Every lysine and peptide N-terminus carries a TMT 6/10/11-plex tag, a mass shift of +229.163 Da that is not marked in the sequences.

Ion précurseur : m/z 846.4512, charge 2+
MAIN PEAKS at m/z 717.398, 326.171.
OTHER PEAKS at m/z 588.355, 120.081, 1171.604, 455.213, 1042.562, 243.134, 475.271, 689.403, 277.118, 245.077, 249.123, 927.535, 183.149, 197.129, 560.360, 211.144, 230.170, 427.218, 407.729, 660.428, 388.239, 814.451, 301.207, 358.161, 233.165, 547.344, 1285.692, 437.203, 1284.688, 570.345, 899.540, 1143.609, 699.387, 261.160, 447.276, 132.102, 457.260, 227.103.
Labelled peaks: 132.102 is y1+ +L, 301.207 is b1+ +A, 388.239 is b2+ +S, 475.271 is b3+ +S, 588.355 is b4+ +L, 717.398 is b5+ +E, 814.451 is b6+ +P, 927.535 is b7+ +L, 1042.562 is b8+ +D, 1171.604 is b9+ +E, 1284.688 is b10+ +L, 243.134 is y2-H2O+, 457.260 is b3-H2O+, 570.345 is b4-H2O+, 699.387 is b5-H2O+, 447.276 is a3+, 560.360 is a4+, 689.403 is a5+, 899.540 is a7+, 1143.609 is a9+, 183.149 is PL-CO internal, 211.144 is PL internal, 227.103 is EP internal, 233.165 is LF-CO internal, 245.077 is DE internal, 249.123 is FE-CO internal, 261.160 is LF internal, 277.118 is FE internal, 326.171 is PLD internal, 358.161 is LDE internal, 427.218 is SLEP internal, 455.213 is EPLD internal, 120.081 is Imm-F, 230.170 is whole tag, 1285.692 is b10+ M+1
Likeliest peptide: ASSLEPLDELFEL, probability 99%
Molecular formula: C74[13C]4H123N14[15N]O26
Matched intensity: 95%
Bond coverage: 11 of 12
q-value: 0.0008
From protein: Myofilin, isoform I (Mf, E1JIK9)
Protein positions: 218-230
Precursor neutral mass: 1690.888 Da

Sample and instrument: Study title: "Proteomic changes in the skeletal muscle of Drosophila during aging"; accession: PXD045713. Taxon: Drosophila melanogaster. Conditions of this sample: run type: fraction series; strain: w1118; material: thorax (skeletal muscle), male; mixed conditions: age 1 week and 8 weeks; fraction: 14. The digestion used trypsin. The measurements used Orbitrap Fusion as the mass spectrometer and HCD for fragmentation.